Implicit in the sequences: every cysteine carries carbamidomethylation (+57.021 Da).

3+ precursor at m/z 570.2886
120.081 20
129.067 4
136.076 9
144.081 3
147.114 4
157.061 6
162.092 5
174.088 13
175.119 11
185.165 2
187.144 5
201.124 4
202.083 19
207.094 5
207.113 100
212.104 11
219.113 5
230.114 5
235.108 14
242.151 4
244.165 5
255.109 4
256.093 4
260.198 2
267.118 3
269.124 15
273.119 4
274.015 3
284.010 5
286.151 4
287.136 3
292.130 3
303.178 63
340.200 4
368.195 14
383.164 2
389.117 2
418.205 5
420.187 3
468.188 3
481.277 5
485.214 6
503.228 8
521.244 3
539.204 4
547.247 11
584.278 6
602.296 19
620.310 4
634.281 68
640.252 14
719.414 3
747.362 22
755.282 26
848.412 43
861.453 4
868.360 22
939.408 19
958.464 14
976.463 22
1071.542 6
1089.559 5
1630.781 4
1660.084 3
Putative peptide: SFGGATVIQTLSEDQR
How sure: confident, 99%
Modified residues: none
Theoretical neutral mass: 1707.8428 Da
Explained intensity: 65%
Backbone bonds with an ion: 13 of 15
From protein: Platelet-activating factor acetylhydrolase (PLA2G7, Q13093)
Taxon: Homo sapiens
Observed mass: 1707.844 Da
Residues whose order the peaks leave open: S1-F2, G4-A5
What each peak is: {"imm F": 120.081, "int. GA": 129.067, "y1": 175.119, "int. TV": 201.124, "a2": 207.113, "int. QT-H2O": 212.104, "int. QT": 230.114, "b2": 235.108, "int. IQ": 242.151, "y2-NH3": 286.151, "int. GGAT": 287.136, "b3": 292.130, "y2": 303.178, "y3": 418.205, "b5": 420.187, "b6-H2O": 503.228, "b6": 521.244, "y4": 547.247, "b7-H2O": 602.296, "b7": 620.310, "y5": 634.281, "y6": 747.362, "y7": 848.412, "b9": 861.453, "y8-H2O": 958.464, "y8": 976.463, "y9-H2O": 1071.542, "y9": 1089.559}

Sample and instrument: The material is from Homo sapiens. Fragmentation was done with HCD.